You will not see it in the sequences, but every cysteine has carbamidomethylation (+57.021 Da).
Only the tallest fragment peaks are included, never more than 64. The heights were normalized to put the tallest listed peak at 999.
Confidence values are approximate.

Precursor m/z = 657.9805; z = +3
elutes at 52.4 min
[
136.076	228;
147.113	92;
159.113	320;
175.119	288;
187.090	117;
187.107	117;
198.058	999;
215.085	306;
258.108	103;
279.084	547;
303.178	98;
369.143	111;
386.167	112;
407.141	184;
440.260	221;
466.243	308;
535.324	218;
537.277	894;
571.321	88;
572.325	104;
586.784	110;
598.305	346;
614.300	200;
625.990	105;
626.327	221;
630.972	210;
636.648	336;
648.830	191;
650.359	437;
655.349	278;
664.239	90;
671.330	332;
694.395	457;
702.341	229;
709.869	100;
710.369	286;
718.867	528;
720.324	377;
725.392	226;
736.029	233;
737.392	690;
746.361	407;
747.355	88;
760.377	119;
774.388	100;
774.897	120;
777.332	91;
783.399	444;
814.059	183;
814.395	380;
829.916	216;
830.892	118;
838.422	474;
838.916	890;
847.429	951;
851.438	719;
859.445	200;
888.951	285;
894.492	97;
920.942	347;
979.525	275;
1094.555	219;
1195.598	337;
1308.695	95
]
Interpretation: MM[Oxidation]QEQITDKNSLAYQR, fair; M[Oxidation]MQEQITDKNSLAYQR, speculative
Observed mass: 1970.920 Da
Annotated peaks for the leading candidate:
- 175.119: y1
- 303.178: y2
- 466.243: y3
- 537.277: y4
- 650.359: y5
- 737.392: y6
- 851.438: y7
- 979.525: y8
- 1094.555: y9
- 1195.598: y10
- 598.305: y10²⁺
- 1308.695: y11
- 718.867: y12²⁺
- 783.399: y13²⁺
- 847.429: y14²⁺
- 920.942: y15²⁺
- 614.300: y15³⁺
- 279.084: b2
- 407.141: b3
- 664.239: b5
- 777.332: b6
- 709.869: y12-H2O²⁺
- 710.369: y12-NH3²⁺
- 774.388: y13-H2O²⁺
- 774.897: y13-NH3²⁺
- 838.422: y14-H2O²⁺
- 838.916: y14-NH3²⁺
- 888.951: y15-CH4SO²⁺
- 215.085: b2-CH4SO
- 636.648: precursor-CH4SO³⁺
- 258.108: int(QE)
- 386.167: int(QEQ)
- 136.076: imm. Y

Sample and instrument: Taxon: Homo sapiens. The sample was digested using trypsin. The spectra were recorded with HCD fragmentation.